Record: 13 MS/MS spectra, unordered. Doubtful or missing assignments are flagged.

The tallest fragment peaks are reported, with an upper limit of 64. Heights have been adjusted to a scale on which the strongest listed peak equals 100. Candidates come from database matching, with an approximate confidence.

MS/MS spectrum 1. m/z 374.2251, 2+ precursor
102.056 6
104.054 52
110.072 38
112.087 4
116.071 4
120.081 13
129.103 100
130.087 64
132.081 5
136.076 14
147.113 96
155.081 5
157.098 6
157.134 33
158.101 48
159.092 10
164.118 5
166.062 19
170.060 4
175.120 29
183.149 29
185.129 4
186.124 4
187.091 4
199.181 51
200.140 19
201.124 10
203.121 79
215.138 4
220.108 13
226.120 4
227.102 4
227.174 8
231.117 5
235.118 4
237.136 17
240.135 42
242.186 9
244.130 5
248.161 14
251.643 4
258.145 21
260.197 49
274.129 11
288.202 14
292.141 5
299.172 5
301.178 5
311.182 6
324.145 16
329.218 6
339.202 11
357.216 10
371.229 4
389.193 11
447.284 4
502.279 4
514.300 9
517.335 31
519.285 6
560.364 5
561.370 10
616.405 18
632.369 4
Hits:
1) MVGSILK (less likely)
Matched peaks:
| m/z | ion |
|---|---|
| 147.113 | y_1 |
| 260.197 | y_2 |
| 517.335 | y_5 |
| 616.405 | y_6 |
| 231.117 | b_2 |
| 129.103 | y_1-H2O |
| 130.087 | y_1-NH3 |
| 242.186 | y_2-H2O |
| 203.121 | a_2 |
| 226.120 | internal-VGS-H2O |
| 240.135 | internal-GSI-H2O |
| 244.130 | internal-VGS |
| 258.145 | internal-GSI |
| 357.216 | internal-VGSI |
| 371.229 | internal-GSIL |
| 104.054 | immonium M |

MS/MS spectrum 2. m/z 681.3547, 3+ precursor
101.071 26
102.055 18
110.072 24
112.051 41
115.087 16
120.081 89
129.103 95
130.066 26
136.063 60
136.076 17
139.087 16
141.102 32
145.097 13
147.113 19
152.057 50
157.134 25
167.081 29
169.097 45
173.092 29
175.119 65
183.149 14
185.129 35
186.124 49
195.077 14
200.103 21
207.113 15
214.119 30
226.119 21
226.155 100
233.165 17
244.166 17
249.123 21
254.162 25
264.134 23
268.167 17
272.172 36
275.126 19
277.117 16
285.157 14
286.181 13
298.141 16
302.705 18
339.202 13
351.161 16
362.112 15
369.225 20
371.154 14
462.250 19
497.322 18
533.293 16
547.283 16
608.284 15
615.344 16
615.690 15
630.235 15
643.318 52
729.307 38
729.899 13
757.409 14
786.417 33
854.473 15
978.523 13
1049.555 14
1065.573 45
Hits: not identified

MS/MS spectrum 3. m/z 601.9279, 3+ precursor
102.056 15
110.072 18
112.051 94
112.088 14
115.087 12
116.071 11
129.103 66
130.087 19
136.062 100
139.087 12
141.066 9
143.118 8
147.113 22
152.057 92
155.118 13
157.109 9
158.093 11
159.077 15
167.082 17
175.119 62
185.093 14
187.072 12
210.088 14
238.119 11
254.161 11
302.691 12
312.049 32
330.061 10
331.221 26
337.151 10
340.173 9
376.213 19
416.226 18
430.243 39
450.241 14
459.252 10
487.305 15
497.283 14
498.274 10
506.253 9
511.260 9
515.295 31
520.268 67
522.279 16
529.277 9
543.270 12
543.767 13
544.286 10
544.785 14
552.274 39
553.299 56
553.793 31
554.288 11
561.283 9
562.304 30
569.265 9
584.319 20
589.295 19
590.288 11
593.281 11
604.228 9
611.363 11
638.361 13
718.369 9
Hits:
1) NRS[+79.9663]PS[+79.9663]PSLSKENAEK (about even)
2) NRS[+79.9663]PSPSLS[+79.9663]KENAEK (less likely)
3) NRS[+79.9663]PSPS[+79.9663]LSKENAEK (less likely)
Matched peaks (best match):
| m/z | ion |
|---|---|
| 147.113 | y_1 |
| 590.288 | y_5 |
| 718.369 | y_6 |
| 129.103 | y_1-H2O |
| 130.087 | y_1-NH3 |
| 543.270 | y_10-NH3 2+ |
| 340.173 | b_3-H3PO4 |
| 604.228 | b_5-H3PO4 |
| 569.265 | p-H3PO4 3+ |
| 102.056 | immonium E |
| 112.088 | immonium R-NH3 |
| 543.767 | y_10-NH3 2+ isotope |

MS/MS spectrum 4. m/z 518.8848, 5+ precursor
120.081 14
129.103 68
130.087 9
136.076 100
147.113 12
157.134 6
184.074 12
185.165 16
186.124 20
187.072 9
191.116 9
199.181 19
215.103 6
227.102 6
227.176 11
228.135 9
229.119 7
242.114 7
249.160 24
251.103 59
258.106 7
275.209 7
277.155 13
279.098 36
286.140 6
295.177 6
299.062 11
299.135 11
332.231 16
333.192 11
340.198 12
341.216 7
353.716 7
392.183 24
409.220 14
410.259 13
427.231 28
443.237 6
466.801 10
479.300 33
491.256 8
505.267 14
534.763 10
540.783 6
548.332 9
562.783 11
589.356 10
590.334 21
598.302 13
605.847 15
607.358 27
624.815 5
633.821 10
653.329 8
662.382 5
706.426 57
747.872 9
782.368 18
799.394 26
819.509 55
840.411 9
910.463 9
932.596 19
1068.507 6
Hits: no confident match

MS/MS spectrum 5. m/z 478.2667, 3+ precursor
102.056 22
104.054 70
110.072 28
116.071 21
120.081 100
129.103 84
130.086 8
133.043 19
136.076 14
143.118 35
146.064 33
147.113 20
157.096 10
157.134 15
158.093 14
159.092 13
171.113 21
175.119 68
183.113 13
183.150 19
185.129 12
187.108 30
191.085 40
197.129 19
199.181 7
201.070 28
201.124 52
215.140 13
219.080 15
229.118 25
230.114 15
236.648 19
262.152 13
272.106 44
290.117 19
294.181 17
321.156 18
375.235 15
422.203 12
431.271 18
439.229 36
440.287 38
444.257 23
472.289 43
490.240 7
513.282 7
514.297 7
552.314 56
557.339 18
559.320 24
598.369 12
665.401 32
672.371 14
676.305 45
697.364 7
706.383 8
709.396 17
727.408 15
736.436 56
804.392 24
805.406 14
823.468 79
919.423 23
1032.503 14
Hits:
1) ATRPSLTFSPISR (almost certain)
Matched peaks:
| m/z | ion |
|---|---|
| 175.119 | y_1 |
| 262.152 | y_2 |
| 375.235 | y_3 |
| 472.289 | y_4 |
| 236.648 | y_4 2+ |
| 559.320 | y_5 |
| 706.383 | y_6 |
| 513.282 | b_5 |
| 727.408 | b_7 |
| 158.093 | y_1-NH3 |
| 672.371 | y_12-H2O 2+ |
| 709.396 | b_7-H2O |
| 120.081 | immonium F |

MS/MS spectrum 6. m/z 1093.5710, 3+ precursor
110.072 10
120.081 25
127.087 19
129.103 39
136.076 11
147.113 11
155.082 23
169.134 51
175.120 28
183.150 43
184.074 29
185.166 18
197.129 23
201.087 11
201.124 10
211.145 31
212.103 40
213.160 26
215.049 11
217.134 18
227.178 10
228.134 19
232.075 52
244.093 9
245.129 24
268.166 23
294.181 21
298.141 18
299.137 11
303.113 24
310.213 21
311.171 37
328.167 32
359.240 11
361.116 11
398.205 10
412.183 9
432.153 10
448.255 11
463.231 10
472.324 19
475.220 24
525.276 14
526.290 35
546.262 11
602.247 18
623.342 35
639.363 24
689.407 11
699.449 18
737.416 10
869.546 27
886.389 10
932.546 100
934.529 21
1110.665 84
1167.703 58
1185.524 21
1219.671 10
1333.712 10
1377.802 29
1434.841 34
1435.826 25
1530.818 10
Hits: unassigned

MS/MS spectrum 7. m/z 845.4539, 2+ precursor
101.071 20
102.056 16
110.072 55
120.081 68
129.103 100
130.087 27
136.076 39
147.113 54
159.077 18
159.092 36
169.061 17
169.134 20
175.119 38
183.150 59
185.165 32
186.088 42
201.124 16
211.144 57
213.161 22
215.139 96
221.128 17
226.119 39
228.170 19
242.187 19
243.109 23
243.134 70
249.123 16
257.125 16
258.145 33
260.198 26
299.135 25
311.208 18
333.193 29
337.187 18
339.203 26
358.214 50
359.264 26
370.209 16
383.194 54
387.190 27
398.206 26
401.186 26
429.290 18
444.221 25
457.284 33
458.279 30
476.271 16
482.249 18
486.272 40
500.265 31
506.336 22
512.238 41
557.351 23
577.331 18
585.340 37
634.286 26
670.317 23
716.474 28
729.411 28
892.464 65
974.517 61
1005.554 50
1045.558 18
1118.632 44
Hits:
1) GQASDILIYANQIQR (highly likely)
Matched peaks:
| m/z | ion |
|---|---|
| 175.119 | y_1 |
| 729.411 | y_6 |
| 892.464 | y_7 |
| 1005.554 | y_8 |
| 1118.632 | y_9 |
| 186.088 | b_2 |
| 257.125 | b_3 |
| 169.061 | b_2-NH3 |
| 101.071 | immonium Q |
| 136.076 | immonium Y |

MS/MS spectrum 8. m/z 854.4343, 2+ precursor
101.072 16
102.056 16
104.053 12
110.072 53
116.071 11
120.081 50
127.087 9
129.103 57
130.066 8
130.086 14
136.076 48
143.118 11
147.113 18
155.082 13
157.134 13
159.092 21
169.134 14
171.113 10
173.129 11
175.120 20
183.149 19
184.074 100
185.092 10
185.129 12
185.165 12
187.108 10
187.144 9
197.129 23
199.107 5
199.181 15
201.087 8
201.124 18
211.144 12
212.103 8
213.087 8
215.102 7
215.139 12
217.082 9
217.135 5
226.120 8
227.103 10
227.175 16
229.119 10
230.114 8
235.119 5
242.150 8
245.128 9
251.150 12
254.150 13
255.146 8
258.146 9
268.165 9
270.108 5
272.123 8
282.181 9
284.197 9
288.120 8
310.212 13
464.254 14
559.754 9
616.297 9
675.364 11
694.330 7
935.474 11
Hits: unassigned

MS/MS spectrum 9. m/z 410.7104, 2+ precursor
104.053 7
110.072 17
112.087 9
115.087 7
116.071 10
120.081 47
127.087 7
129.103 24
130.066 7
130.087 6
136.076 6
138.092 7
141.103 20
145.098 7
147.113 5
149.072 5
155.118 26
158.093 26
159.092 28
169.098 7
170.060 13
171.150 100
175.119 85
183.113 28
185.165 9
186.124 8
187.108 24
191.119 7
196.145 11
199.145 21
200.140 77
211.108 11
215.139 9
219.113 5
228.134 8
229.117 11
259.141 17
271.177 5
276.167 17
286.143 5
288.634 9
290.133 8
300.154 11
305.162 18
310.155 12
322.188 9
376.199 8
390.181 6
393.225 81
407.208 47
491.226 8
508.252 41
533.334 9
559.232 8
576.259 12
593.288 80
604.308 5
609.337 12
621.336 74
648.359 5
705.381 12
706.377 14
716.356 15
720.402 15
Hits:
1) NLGVMMR (about even)
Matched peaks:
| m/z | ion |
|---|---|
| 175.119 | y_1 |
| 593.288 | y_5 |
| 706.377 | y_6 |
| 228.134 | b_2 |
| 158.093 | y_1-NH3 |
| 576.259 | y_5-NH3 |
| 288.634 | y_5-NH3 2+ |
| 211.108 | b_2-NH3 |
| 200.140 | a_2 |
| 104.053 | immonium M |
| 112.087 | immonium R-NH3 |

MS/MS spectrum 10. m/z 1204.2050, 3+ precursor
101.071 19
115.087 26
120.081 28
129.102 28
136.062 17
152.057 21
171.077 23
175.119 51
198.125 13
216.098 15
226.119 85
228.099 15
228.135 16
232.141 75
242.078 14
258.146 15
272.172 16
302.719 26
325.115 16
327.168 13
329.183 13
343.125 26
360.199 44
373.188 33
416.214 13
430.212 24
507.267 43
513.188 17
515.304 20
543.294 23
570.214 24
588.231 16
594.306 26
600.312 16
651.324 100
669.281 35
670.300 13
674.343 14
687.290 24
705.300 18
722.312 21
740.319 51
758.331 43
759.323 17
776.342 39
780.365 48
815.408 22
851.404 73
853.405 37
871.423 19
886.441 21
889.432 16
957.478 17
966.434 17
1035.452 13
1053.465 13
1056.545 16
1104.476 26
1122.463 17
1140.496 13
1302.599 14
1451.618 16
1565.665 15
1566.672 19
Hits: no peptide assigned

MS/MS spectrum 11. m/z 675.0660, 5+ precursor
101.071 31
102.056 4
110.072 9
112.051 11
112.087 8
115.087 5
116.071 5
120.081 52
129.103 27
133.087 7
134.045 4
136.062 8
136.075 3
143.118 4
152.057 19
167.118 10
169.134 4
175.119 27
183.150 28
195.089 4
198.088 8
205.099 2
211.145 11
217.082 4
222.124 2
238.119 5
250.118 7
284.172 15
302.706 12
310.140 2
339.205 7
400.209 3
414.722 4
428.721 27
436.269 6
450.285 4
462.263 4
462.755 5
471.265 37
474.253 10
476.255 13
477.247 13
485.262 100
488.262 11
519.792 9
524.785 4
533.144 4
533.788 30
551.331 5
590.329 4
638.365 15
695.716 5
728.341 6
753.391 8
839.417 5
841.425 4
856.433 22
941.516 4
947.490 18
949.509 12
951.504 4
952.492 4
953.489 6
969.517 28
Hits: no peptide assigned

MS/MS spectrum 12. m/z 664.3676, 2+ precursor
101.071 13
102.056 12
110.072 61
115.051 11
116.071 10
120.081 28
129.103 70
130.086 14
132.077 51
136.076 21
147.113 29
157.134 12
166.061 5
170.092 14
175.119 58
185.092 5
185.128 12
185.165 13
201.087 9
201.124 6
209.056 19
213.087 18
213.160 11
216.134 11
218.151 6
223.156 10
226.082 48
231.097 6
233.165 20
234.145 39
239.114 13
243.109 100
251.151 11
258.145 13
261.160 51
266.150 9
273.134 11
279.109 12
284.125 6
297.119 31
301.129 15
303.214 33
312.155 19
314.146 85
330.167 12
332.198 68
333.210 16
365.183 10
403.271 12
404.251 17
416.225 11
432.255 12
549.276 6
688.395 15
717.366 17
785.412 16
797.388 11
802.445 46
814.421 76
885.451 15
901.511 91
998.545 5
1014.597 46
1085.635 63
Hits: none found

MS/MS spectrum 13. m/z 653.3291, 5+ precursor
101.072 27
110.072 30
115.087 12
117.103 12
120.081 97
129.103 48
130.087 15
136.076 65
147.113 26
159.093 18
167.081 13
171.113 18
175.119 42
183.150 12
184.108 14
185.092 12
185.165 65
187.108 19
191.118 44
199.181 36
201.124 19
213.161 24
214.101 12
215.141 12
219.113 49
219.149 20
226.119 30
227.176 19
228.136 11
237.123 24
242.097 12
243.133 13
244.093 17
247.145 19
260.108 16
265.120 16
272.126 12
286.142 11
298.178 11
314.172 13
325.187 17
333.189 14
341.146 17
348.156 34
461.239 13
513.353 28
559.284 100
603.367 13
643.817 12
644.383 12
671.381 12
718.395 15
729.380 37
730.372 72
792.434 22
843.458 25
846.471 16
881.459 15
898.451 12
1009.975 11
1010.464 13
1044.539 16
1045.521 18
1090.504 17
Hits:
1) VLGDVSPQVLVHC[+57.0215]AANRFPDKVDADPEGTR (about even)
Matched peaks:
| m/z | ion |
|---|---|
| 175.119 | y_1 |
| 333.189 | y_3 |
| 559.284 | y_5 |
| 1009.975 | y_18 2+ |
| 213.161 | b_2 |
| 729.380 | b_14-H2O 2+ |
| 185.165 | a_2 |
| 272.126 | internal-GDV |
| 286.142 | internal-LGD |
| 325.187 | internal-PQV |
| 101.072 | immonium Q |
| 110.072 | immonium H |
| 120.081 | immonium F |

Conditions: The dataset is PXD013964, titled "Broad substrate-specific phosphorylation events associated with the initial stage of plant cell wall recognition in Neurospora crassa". Source organism: Neurospora crassa. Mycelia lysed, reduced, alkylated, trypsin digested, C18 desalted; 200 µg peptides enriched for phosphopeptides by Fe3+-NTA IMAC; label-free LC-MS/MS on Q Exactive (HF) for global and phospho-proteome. The digest was prepared with trypsin.